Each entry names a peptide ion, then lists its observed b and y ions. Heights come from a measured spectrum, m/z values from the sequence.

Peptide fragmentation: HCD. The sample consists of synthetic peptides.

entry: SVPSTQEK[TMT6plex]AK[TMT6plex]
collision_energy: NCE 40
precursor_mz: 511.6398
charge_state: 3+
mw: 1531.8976
mz_array: [187.11,376.28,402.79,447.31,467.31,531.34,581.86,625.38,673.91]
intensity_array: [80,320,280,220,260,300,490,999,490]
assignment: ["b2","y1","y3++","y2","y4++","y5++","y6++","y7++","y8++"]

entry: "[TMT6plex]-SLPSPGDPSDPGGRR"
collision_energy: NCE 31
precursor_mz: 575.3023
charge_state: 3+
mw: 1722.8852
mz_array: [175.12,271.66,317.20,421.22,430.29,542.32,614.37,841.43,883.47,1182.58]
intensity_array: [20,999,20,629,80,60,60,10,350,180]
assignment: ["y1","y5++","b1","y8++","b2","y5","b4","y8","b7","b10"]

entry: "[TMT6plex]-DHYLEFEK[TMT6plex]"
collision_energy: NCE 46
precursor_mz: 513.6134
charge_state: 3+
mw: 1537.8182
mz_array: [241.63,323.16,345.20,376.28,482.26,505.32,645.32,652.39,758.40,781.43]
intensity_array: [130,40,709,260,999,170,140,90,20,50]
assignment: ["b2++","b3++","b1","y1","b2","y2","b3","y3","b4","y4"]

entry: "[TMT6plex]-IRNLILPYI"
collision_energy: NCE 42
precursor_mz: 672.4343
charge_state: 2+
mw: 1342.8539
mz_array: [132.10,295.17,343.25,363.74,392.22,420.29,476.83,499.36,505.30,525.36,606.89,613.40,726.48,839.57,952.65]
intensity_array: [40,629,130,999,340,899,649,110,40,310,20,180,490,669,380]
assignment: ["y1","y2","b1","b4++","y3","b5++","b6++","b2","y4","b7++","b8++","b3","b4","b5","b6"]

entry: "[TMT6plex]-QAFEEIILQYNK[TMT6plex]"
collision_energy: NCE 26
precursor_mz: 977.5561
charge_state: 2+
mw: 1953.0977
mz_array: [358.23,376.28,429.27,490.32,576.33,653.38,705.38,781.44,834.42,894.52,947.50,1007.61,1060.59,1120.69,1173.67,1249.74,1301.73,1378.78,1464.79,1525.85,1596.88]
intensity_array: [719,839,559,569,400,699,450,699,729,999,939,849,869,370,589,430,669,260,270,450,699]
assignment: ["b1","y1","b2","y2","b3","y3","b4","y4","b5","y5","b6","y6","b7","y7","b8","y8","b9","y9","b10","y10","y11"]

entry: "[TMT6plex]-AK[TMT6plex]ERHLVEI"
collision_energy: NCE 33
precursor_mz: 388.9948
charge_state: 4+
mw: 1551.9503
mz_array: [132.10,315.21,329.74,360.89,394.26,398.59,431.61,472.31,474.63,540.84,597.38,646.91]
intensity_array: [240,70,10,669,60,979,729,290,999,110,160,40]
assignment: ["y1","b4+++","b2++","b5+++","b3++","b6+++","b7+++","b4++","b8+++","b5++","b6++","b7++"]

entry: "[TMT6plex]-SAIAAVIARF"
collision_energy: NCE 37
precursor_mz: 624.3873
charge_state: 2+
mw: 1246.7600
mz_array: [166.09,317.20,388.24,393.22,501.32,506.31,541.85,572.36,605.38,643.40,676.41,742.47,747.45,855.55,860.54,926.59,931.57]
intensity_array: [40,200,280,50,240,40,320,350,50,959,100,999,320,270,220,130,300]
assignment: ["y1","b1","b2","y3","b3","y4","b9++","b4","y5","b5","y6","b6","y7","b7","y8","b8","y9"]

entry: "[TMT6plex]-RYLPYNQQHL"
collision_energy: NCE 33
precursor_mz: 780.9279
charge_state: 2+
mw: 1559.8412
mz_array: [269.16,386.27,397.22,518.79,549.33,582.82,639.32,646.85,662.42,715.38,899.44,922.53,1012.52,1036.58,1164.64,1175.58,1292.69]
intensity_array: [959,190,80,80,70,290,70,999,519,999,360,130,60,210,310,50,579]
assignment: ["y2","b1","y3","b6++","b2","b7++","y5","b8++","b3","b9++","y7","b5","y8","b6","b7","y9","b8"]

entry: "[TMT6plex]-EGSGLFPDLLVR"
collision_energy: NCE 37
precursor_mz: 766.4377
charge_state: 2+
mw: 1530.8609
mz_array: [175.12,274.19,359.21,387.27,416.23,500.36,503.27,560.29,615.38,673.37,712.44,820.44,859.50,972.59,1029.61,1032.52,1116.64,1145.60,1173.66,1258.69,1357.76]
intensity_array: [440,60,220,50,80,999,90,160,20,450,140,599,90,30,80,649,50,150,260,90,80]
assignment: ["y1","y2","b1","y3","b2","y4","b3","b4","y5","b5","y6","b6","y7","y8","y9","b8","y10","b9","y11","b10","b11"]